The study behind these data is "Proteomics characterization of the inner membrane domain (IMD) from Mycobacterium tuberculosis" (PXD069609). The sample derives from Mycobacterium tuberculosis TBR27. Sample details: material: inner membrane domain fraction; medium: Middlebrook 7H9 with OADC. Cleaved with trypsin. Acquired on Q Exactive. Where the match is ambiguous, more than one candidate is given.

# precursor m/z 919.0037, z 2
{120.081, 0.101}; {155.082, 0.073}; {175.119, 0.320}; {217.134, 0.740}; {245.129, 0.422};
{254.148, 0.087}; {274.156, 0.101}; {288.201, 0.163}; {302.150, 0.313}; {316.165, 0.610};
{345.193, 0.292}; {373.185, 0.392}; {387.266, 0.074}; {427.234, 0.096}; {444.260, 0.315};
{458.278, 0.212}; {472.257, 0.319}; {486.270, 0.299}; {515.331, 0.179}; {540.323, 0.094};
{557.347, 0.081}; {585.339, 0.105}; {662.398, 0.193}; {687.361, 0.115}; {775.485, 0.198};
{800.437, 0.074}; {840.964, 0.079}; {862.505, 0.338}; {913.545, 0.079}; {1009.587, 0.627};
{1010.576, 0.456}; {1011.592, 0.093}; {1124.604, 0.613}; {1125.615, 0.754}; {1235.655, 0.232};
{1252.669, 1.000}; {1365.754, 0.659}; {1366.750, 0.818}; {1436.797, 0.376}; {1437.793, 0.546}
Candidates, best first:
1. VGPFALQDFSLFQVLR (0.99)
Error: -0.3 ppm
Bonds covered: 14 of 15
From protein: Glutamine-dependent NAD(+) synthetase (nadE, P9WJJ3)
Protein positions: 561-576
Ion assignments:
| m/z | ion |
|---|---|
| 120.081 | immonium F |
| 155.082 | GP internal |
| 175.119 | y1 |
| 217.134 | PF-CO internal |
| 245.129 | PF internal |
| 254.148 | b3 |
| 288.201 | y2 |
| 302.150 | GPF internal |
| 316.165 | PFA internal |
| 373.185 | GPFA internal |
| 387.266 | y3 |
| 444.260 | a5 |
| 472.257 | b5 |
| 515.331 | y4 |
| 557.347 | a6 |
| 585.339 | b6 |
| 662.398 | y5 |
| 775.485 | y6 |
| 840.964 | y14 2+ |
| 862.505 | y7 |
| 1009.587 | y8 |
| 1010.576 | y8 M+1 |
| 1011.592 | y8 M+2 |
| 1124.604 | y9 |
| 1125.615 | y9 M+1 |
| 1235.655 | y10-NH3 |
| 1252.669 | y10 |
| 1365.754 | y11 |
| 1366.750 | y11 M+1 |
| 1436.797 | y12 |
| 1437.793 | y12 M+1 |